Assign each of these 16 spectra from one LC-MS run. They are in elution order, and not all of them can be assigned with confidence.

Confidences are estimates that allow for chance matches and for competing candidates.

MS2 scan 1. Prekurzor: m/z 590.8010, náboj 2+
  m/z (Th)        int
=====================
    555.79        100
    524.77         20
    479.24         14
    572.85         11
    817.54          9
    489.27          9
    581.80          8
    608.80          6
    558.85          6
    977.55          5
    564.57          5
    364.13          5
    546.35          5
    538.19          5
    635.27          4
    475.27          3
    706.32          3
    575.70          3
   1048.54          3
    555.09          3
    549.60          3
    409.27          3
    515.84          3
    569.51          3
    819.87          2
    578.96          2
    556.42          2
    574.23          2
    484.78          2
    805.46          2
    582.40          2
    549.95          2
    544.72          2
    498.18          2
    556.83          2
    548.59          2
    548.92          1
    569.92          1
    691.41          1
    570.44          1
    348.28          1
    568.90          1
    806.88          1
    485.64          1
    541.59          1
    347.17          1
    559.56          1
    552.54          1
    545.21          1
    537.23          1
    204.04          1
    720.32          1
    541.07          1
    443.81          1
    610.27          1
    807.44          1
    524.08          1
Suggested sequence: (tmtpro)-AVADGVC(cam)AN
Match confidence: very likely, 90%
Elemental formula: C42[13C]7H82N12[15N]2O17S
Bond coverage: 5 of 8
Measured neutral mass: 1179.587 Da
Explained peaks: 364.13: y3 | 475.27: b2 | 546.35: b3 | 581.80: prec-18^2+ | 635.27: y6 | 706.32: y7 | 817.54: b6 | 977.55: b7 | 1048.54: b8

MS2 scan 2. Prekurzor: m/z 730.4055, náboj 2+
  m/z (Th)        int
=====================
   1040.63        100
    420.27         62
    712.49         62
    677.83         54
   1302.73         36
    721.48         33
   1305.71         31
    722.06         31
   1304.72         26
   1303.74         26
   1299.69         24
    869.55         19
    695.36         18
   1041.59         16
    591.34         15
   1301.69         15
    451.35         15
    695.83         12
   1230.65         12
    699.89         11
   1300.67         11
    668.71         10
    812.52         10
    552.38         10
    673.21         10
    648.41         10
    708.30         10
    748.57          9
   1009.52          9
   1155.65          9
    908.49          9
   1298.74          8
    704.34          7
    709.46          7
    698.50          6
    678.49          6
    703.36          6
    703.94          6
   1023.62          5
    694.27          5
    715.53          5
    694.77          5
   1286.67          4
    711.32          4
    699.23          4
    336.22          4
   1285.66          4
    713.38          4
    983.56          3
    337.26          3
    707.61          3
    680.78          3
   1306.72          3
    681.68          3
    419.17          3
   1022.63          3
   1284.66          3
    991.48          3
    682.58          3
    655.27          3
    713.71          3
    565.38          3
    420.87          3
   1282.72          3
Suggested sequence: (tmtpro)-N(deam)GNGPYTK(tmtpro)
Match confidence: very likely, 95%
Elemental formula: C52[13C]14H104N12[15N]4O20
Bond coverage: 7 of 7
Measured neutral mass: 1458.796 Da
Explained peaks: 420.27: b1 | 451.35: y1 | 552.38: y2 | 591.34: b3 | 648.41: b4 | 698.50: y3-17 | 715.53: y3 | 721.48: prec-18^2+ | 812.52: y4 | 869.55: y5 | 908.49: b6 | 983.56: y6 | 991.48: b7-18 | 1009.52: b7 | 1022.63: y7-18 | 1023.62: y7-17 | 1040.63: y7 | 1041.59: y7 isotope

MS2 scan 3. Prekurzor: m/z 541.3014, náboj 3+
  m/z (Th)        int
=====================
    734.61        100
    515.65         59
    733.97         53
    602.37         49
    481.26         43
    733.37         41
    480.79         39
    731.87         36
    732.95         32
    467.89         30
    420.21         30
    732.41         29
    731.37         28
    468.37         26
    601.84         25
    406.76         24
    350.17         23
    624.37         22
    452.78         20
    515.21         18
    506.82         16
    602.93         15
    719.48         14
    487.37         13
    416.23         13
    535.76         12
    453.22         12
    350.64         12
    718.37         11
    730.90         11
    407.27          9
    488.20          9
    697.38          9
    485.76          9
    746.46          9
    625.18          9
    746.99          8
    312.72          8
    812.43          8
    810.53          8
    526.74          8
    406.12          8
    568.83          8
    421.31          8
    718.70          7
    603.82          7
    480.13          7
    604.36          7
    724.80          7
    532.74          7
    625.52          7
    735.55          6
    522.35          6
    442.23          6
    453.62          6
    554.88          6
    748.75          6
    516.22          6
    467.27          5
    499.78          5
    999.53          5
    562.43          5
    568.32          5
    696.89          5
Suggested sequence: (tmtpro)-HEQLWHALGAR
Match confidence: very likely, 85%
Close rivals: other (long shot, 15%)
Elemental formula: C67[13C]7H113N21[15N]2O18
Bond coverage: 7 of 10
Measured neutral mass: 1620.882 Da
Explained peaks: 312.72: y6^2+ | 350.17: b3^2+ | 406.76: b4^2+ | 416.23: y4 | 442.23: b1 | 487.37: y5 | 499.78: b5^2+ | 526.74: y9^2+ | 568.32: b6^2+ | 624.37: y6 | 625.18: y6 isotope | 810.53: y7 | 812.43: b4

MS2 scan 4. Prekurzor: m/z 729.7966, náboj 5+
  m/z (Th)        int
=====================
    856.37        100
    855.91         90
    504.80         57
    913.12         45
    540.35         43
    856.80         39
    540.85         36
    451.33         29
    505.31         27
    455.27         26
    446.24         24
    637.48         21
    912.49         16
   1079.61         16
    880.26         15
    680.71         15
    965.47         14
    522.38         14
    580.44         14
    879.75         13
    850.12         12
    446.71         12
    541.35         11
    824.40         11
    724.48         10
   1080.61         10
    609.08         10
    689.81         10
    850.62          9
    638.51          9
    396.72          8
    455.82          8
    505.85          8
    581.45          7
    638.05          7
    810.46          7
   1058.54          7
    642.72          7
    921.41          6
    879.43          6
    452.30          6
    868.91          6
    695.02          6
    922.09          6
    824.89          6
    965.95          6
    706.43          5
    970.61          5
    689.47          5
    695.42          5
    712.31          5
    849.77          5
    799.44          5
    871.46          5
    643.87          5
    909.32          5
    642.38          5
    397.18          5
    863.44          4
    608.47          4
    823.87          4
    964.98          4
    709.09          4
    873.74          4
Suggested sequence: (tmtpro)-AADFTVVAPPTDDK(tmtpro)TPPETSATVSGEK(tmtpro) as its M+1 isotope
Match confidence: very likely, 90%
Elemental formula: C142[13C]21H262N32[15N]6O54
Bond coverage: 8 of 26
Measured neutral mass: 3643.947 Da (M+1 peak)
Explained peaks: 451.33: y1 | 452.30: y1 isotope | 455.27: b6^2+ | 504.80: b7^2+ | 540.35: b8^2+ | 580.44: y2 | 637.48: y3 | 706.43: y4-18 | 724.48: y4 | 810.46: b5 | 855.91: y19^3+ | 879.75: y20^3+ | 1079.61: b8 | 1080.61: b8 isotope

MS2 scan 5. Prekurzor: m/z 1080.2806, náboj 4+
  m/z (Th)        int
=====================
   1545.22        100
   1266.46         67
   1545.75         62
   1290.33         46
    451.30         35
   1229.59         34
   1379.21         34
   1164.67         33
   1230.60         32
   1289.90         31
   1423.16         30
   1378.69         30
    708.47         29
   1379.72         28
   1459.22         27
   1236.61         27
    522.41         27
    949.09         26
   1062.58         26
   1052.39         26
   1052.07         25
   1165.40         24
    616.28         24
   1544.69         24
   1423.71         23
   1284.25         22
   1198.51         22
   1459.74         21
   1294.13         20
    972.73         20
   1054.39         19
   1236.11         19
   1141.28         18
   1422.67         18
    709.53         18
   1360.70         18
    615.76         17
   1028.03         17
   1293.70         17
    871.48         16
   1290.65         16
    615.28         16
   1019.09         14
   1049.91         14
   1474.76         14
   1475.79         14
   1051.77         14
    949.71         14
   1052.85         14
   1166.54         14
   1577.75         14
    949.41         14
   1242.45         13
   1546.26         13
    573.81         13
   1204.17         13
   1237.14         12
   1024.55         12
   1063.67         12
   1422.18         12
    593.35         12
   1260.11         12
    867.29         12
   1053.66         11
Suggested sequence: (tmtpro)-TPATDWTSPVLGDDGGYK(tmtpro)DGLC(cam)GDPC(cam)TYDAAK(tmtpro) as its M+2 isotope
Match confidence: very likely, 90%
Elemental formula: C169[13C]21H290N40[15N]6O63S2
Bond coverage: 9 of 31
Measured neutral mass: 4317.093 Da (M+2 peak)
Explained peaks: 451.30: y1 | 522.41: y2 | 593.35: y3 | 708.47: y4 | 871.48: y5 | 1051.77: y24^3+ | 1164.67: b8 | 1229.59: y8 | 1230.60: y8 isotope | 1284.25: b19-18^2+ | 1360.70: b10 | 1422.18: y21^2+ | 1544.69: y11-17 or b24^2+

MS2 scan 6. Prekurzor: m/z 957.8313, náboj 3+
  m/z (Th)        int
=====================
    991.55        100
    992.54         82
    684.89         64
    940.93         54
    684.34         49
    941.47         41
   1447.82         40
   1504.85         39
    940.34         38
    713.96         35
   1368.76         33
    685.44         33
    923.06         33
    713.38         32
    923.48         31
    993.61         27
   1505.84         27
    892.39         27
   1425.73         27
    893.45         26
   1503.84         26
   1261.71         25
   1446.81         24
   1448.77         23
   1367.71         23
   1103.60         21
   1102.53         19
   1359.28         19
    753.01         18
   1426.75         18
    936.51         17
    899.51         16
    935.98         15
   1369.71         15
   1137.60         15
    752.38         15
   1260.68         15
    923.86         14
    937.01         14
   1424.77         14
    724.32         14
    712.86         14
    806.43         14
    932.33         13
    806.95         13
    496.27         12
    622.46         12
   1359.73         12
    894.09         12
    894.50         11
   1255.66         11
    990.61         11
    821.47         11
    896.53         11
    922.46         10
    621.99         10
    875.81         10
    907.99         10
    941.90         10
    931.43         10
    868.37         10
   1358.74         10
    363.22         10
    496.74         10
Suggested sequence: (tmtpro)-FTGPQGVPTAWGPPAPIASGGN(deam)AASTR as its M+1 isotope
Match confidence: long shot, 35%
Close rivals: other (likely, 65%)
Measured neutral mass: 2870.472 Da (M+1 peak)
Explained peaks: 363.22: y3 | 684.34: y15^2+ | 712.86: y16^2+ | 821.47: y9 | 892.39: y10 | 931.43: y20-18^2+ | 940.93: y20^2+ | 991.55: b7 | 1102.53: y12 | 1260.68: b10 | 1367.71: y15 | 1424.77: y16 | 1446.81: b11 | 1503.84: b12

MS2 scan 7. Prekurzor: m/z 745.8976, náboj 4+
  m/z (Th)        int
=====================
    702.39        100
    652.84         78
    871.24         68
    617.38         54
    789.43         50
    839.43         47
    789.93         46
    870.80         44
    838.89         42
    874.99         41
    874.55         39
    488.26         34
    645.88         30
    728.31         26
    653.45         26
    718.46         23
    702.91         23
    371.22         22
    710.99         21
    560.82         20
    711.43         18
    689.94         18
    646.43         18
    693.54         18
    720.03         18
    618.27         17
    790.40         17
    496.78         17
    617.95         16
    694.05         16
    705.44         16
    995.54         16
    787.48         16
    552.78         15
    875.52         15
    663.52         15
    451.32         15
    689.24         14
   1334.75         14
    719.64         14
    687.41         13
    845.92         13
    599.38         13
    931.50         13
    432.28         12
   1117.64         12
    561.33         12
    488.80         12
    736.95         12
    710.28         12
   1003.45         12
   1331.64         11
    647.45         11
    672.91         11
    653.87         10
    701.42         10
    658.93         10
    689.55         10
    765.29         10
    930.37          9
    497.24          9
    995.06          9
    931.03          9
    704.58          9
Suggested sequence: (tmtpro)-MEANLEQLAVAESWEN(deam)GK(tmtpro)PVR
Match confidence: very likely, 95%
Elemental formula: C118[13C]14H212N30[15N]4O41S
Bond coverage: 10 of 20
Measured neutral mass: 2979.561 Da
Explained peaks: 371.22: y3 | 488.26: y6^2+ | 552.78: y7^2+ | 617.38: b8^2+ | 645.88: y8^2+ | 689.55: y9^2+ | 693.54: b10-18^2+ | 702.39: b10^2+ | 789.43: y11^2+ | 839.43: y12^2+ | 845.92: b13^2+ | 874.55: y13^2+ | 931.50: y14^2+ | 995.06: y15^2+ | 1003.45: b15^2+

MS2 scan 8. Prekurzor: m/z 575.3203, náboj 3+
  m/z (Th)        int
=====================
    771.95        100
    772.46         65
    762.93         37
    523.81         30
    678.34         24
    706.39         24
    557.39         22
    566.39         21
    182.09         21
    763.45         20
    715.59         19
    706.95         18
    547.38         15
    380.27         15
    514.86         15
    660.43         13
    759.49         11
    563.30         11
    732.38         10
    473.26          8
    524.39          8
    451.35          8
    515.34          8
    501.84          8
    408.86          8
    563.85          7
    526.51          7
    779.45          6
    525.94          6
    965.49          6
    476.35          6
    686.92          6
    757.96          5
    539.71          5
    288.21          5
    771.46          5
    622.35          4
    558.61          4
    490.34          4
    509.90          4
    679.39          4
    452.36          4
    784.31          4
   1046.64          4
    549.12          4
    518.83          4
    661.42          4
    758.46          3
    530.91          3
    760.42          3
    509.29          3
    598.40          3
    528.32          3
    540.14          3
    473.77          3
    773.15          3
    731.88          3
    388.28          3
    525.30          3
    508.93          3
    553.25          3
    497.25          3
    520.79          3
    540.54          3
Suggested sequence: (tmtpro)-LELVGETPAGTGIY
Match confidence: very likely, 90%
Elemental formula: C72[13C]7H127N15[15N]2O25
Bond coverage: 8 of 13
Measured neutral mass: 1722.939 Da
Explained peaks: 182.09: y1 | 380.27: b4^2+ | 473.26: b6^2+ | 514.86: b7-18^2+ | 523.81: b7^2+ | 547.38: b2 | 563.30: y6-18 or b8-18^2+ | 660.43: b3 | 661.42: b3 isotope | 678.34: y7 | 679.39: y7 isotope | 686.92: b11^2+ | 706.39: b12-18^2+ | 715.59: b12^2+ | 759.49: b4 | 760.42: b4 isotope | 762.93: b13-18^2+ | 771.95: b13^2+ | 779.45: y8 | 965.49: y10 | 1046.64: b7

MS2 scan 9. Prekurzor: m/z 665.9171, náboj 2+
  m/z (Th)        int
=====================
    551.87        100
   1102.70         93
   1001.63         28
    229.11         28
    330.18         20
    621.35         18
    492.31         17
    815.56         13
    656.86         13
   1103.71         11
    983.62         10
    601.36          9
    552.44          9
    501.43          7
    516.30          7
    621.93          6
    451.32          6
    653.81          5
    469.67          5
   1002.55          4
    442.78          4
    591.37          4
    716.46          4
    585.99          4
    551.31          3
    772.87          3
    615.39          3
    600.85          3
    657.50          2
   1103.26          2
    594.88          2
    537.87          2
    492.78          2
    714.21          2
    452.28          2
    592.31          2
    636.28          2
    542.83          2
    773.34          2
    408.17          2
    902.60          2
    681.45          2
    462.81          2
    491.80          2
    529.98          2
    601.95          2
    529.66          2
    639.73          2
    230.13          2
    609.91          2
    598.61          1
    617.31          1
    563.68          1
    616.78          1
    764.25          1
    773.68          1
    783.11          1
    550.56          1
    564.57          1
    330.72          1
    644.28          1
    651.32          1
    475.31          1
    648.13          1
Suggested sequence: (tmtpro)-AGLAVVSVTPL
Match confidence: near certain, 99%
Elemental formula: C55[13C]7H108N12[15N]2O17
Bond coverage: 5 of 10
Measured neutral mass: 1329.820 Da
Explained peaks: 229.11: y2 | 330.18: y3 | 516.30: y5 | 615.39: y6 | 656.86: prec-18^2+ | 716.46: b5 | 815.56: b6 | 902.60: b7 | 983.62: b8-18 | 1001.63: b8 | 1002.55: b8 isotope | 1102.70: b9

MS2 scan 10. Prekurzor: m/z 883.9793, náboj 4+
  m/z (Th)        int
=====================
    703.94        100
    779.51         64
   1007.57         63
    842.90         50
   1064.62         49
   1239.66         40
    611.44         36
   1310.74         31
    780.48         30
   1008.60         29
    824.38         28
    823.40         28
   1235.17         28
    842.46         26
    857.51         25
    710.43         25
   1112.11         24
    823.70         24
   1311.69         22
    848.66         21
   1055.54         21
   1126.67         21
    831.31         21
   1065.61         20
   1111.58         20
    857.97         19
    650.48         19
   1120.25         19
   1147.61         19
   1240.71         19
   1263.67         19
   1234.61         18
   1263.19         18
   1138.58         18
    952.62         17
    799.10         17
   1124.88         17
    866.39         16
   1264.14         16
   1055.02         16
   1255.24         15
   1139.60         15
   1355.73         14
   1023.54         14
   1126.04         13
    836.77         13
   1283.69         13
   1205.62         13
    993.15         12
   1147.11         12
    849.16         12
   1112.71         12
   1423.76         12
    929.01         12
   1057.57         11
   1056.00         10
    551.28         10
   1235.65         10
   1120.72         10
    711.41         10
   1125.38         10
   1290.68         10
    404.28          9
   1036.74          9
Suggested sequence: (tmtpro)-VFVEVEGPEEEQK(tmtpro)IATDAEIVWLHR as its M+1 isotope
Match confidence: likely, 65%
Close rivals: (tmtpro)-VFVEVEGPEEEQ(deam)K(tmtpro)IATDAEIVWLHR (long shot, 20%)
Measured neutral mass: 3531.888 Da (M+1 peak)
Explained peaks (top candidate): 404.28: b1 | 551.28: b2 | 611.44: y4 | 650.48: b3 | 710.43: y5 | 711.41: y5 isotope | 779.51: b4 | 780.48: b4 isotope | 842.90: y19^3+ | 952.62: y7 | 1007.57: b6 | 1008.60: b6 isotope | 1023.54: y8 | 1055.02: b13^2+ | 1057.57: y15^2+ | 1064.62: b7 | 1065.61: b7 isotope | 1111.58: b14^2+ | 1138.58: y9 | 1139.60: y9 isotope | 1147.61: b15^2+ | 1234.61: y18^2+ | 1239.66: y10 | 1240.71: y10 isotope | 1255.24: b17^2+ | 1263.19: y19^2+ | 1290.68: b9 or b18^2+ | 1310.74: y11 | 1311.69: y11 isotope | 1423.76: y12

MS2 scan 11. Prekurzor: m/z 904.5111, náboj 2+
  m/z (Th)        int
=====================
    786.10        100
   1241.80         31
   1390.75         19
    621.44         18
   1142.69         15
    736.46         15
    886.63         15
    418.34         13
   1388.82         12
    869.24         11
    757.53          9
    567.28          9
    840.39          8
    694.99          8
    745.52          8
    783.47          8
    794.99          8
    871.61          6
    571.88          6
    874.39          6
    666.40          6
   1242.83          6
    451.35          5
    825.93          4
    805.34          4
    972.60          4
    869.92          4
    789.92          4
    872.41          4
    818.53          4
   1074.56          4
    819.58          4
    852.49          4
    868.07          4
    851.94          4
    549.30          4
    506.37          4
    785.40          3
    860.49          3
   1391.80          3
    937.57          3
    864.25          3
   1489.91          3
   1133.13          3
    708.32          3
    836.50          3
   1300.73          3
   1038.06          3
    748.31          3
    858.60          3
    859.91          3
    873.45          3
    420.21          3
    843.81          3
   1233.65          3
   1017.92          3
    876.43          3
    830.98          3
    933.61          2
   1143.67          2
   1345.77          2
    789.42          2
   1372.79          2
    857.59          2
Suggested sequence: (tmtpro)-IPQEVTGLVFTVNS
Match confidence: near certain, 99%
Elemental formula: C76[13C]7H135N17[15N]2O25
Bond coverage: 7 of 13
Measured neutral mass: 1807.008 Da
Explained peaks: 418.34: b1 | 420.21: y4 | 549.30: y5-18 | 567.28: y5 | 666.40: y6 | 818.53: y8-18 | 836.50: y8 | 871.61: b5 | 872.41: b5 isotope | 937.57: y9 | 972.60: b6 | 1142.69: b8 | 1143.67: b8 isotope | 1241.80: b9 | 1242.83: b9 isotope | 1372.79: y13-18 | 1388.82: b10 | 1390.75: y13 | 1391.80: y13 isotope | 1489.91: b11

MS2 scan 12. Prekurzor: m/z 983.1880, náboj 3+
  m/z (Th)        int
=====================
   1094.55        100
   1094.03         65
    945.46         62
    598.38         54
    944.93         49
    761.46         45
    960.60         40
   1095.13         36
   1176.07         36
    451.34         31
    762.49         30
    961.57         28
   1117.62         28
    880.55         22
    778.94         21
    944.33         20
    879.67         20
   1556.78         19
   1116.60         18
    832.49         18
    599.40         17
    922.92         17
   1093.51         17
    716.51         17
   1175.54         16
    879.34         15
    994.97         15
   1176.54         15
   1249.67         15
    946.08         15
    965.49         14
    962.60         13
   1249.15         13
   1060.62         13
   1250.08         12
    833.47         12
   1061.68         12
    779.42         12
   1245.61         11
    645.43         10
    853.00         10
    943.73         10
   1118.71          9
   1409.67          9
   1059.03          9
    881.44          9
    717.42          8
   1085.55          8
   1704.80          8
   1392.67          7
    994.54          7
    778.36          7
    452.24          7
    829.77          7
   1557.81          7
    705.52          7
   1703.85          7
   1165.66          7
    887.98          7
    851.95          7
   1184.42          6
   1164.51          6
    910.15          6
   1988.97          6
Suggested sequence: (tmtpro)-Q(deam)LVAYVGEDEFFQGVQAYFK(tmtpro)
Match confidence: toss-up, 55%
Close rivals: (tmtpro)-QLVAYVGEDEFFQ(deam)GVQAYFK(tmtpro) (long shot, 5%); other (toss-up, 40%)
Measured neutral mass: 2946.542 Da
Explained peaks (top candidate): 451.34: y1 | 452.24: y1 isotope | 598.38: y2 | 599.40: y2 isotope | 705.52: b10^2+ | 761.46: y3 | 778.94: b11^2+ | 832.49: y4 | 833.47: y4 isotope | 880.55: b5 | 881.44: b5 isotope | 945.46: b14^2+ | 960.60: y5 | 994.97: b15^2+ | 1094.55: b17^2+ | 1116.60: y7 | 1165.66: b8 | 1176.07: b18^2+ | 1392.67: b10-17 | 1409.67: b10 | 1556.78: b11 | 1557.81: b11 isotope | 1703.85: b12 | 1704.80: b12 isotope

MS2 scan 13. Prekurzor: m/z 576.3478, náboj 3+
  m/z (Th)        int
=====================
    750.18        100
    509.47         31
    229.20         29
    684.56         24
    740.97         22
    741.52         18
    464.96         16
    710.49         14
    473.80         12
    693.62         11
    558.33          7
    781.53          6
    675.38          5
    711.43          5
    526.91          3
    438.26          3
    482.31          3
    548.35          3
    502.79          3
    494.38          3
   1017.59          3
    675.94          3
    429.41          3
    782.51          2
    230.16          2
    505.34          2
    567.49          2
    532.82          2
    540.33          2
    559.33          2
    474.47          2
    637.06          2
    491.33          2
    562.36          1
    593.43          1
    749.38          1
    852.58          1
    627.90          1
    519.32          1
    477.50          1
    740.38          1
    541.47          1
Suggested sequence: (tmtpro)-LADLGTAAPASLIPL
Match confidence: very likely, 90%
Elemental formula: C73[13C]7H136N16[15N]2O23
Bond coverage: 5 of 14
Measured neutral mass: 1726.022 Da
Explained peaks: 229.20: y2 | 464.96: b7-18^2+ | 473.80: b7^2+ | 509.47: b8^2+ | 684.56: b12-18^2+ | 693.62: b12^2+ | 710.49: y7 | 711.43: y7 isotope | 740.97: b13-18^2+ | 750.18: b13^2+ | 781.53: y8 | 782.51: y8 isotope | 852.58: y9 | 1017.59: b8

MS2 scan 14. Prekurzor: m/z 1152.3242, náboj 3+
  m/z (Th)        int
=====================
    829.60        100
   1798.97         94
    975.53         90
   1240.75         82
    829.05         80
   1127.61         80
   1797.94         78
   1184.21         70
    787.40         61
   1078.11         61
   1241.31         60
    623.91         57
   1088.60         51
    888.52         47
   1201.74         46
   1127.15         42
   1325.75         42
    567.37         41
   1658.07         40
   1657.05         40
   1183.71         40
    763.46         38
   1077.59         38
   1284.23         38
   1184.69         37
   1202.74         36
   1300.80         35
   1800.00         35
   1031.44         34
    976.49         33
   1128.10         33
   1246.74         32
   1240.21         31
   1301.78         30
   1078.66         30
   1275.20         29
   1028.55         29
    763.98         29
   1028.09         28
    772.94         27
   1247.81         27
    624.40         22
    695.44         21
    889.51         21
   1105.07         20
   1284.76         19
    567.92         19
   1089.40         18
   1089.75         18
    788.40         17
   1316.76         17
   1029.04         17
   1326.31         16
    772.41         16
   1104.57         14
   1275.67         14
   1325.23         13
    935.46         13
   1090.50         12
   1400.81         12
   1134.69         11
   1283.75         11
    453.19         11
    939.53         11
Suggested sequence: (tmtpro)-GPVHPLVELPSLLPDADVVILSTPLTEATR as its M+1 isotope
Match confidence: very likely, 90%
Elemental formula: C151[13C]7H262N36[15N]2O47
Bond coverage: 14 of 29
Measured neutral mass: 3453.951 Da (M+1 peak)
Explained peaks: 453.19: b6^2+ | 567.37: b8^2+ | 623.91: b9^2+ | 695.44: b4 | 772.94: b12^2+ | 787.40: y7 | 788.40: y7 isotope | 829.05: b13^2+ | 888.52: y8 | 889.51: y8 isotope | 935.46: b15^2+ | 975.53: y9 | 976.49: y9 isotope | 1028.55: b17^2+ | 1077.59: b18^2+ | 1088.60: y10 | 1105.07: y21^2+ | 1127.61: b19^2+ | 1183.71: b20^2+ | 1201.74: y11 | 1202.74: y11 isotope | 1240.21: b21^2+ | 1246.74: b9 | 1247.81: b9 isotope | 1275.20: y24^2+ | 1284.23: b22^2+ | 1300.80: y12 | 1301.78: y12 isotope | 1325.23: b23-18^2+ | 1657.05: b13 | 1658.07: b13 isotope | 1797.94: y17 | 1798.97: y17 isotope

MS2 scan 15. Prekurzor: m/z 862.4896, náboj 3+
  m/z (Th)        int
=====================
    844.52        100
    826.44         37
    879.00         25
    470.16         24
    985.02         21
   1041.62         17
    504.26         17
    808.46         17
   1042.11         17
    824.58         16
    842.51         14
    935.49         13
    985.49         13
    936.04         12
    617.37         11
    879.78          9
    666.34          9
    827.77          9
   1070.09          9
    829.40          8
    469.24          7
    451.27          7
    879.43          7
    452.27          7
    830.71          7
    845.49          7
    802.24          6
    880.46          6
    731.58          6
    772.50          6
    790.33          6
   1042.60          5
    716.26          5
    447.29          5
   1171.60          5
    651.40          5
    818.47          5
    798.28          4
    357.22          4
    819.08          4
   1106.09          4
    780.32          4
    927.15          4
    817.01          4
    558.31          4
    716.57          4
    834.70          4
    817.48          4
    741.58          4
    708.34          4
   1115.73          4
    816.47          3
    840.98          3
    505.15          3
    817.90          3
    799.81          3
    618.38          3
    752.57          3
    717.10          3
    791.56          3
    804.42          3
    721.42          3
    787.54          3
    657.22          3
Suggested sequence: (tmtpro)-LLAEIDGVEGLENVIVIGASNR
Match confidence: very likely, 90%
Elemental formula: C107[13C]7H194N28[15N]2O37
Bond coverage: 10 of 21
Measured neutral mass: 2584.447 Da
Explained peaks: 447.29: y4 | 504.26: y5 | 505.15: y5 isotope | 617.37: y6 | 618.38: y6 isotope | 716.26: y7 | 731.58: b4 | 772.50: b12^2+ | 826.44: b5-18 | 829.40: y8 or b13^2+ | 844.52: b5 | 845.49: b5 isotope | 879.00: b14^2+ | 935.49: b15^2+ | 985.02: b16^2+ | 1041.62: b17^2+ | 1070.09: b18^2+ | 1115.73: b8 | 1171.60: y11

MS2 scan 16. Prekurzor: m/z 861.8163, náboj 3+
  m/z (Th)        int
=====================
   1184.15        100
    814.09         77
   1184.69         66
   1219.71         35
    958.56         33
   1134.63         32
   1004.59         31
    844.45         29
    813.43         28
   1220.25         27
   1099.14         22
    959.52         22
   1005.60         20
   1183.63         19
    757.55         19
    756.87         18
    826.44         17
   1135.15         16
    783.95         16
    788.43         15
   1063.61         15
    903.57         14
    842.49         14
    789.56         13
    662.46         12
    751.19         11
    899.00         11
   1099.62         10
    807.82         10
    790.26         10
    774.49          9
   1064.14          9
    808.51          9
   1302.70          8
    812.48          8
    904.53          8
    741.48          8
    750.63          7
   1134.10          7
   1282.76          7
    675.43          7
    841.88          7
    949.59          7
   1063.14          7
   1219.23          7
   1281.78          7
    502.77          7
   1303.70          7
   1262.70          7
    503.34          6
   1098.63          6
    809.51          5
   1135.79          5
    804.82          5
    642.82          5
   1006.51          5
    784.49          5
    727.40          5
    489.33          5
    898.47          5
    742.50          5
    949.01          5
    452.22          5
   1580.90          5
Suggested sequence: (tmtpro)-AIWVETPSNPLLGITDIAAVAQ
Match confidence: very likely, 90%
Elemental formula: C112[13C]7H192N26[15N]2O35
Bond coverage: 16 of 21
Measured neutral mass: 2582.427 Da
Explained peaks: 489.33: b2 | 675.43: b3 | 756.87: b11^2+ | 774.49: b4 | 788.43: y8 | 813.43: b12^2+ | 899.00: b14^2+ | 903.57: b5 | 904.53: b5 isotope | 949.01: b15^2+ | 958.56: y10 | 959.52: y10 isotope | 1004.59: b6 | 1005.60: b6 isotope | 1063.14: b17^2+ | 1098.63: b18^2+ | 1134.63: b19^2+ | 1184.15: b20^2+ | 1184.69: y12 | 1219.23: b21^2+ | 1281.78: y13 | 1302.70: b9 | 1303.70: b9 isotope

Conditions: The analysed material came from Streptomyces formicae. Sample details: material: whole-cell biomass; medium: SFM agar; time: 5 days growth. The enzyme used for digestion was trypsin. Instrument used: Orbitrap Eclipse. Fragmentation used: CID. Fragments were measured at unit resolution, so match them within 0.5 m/z.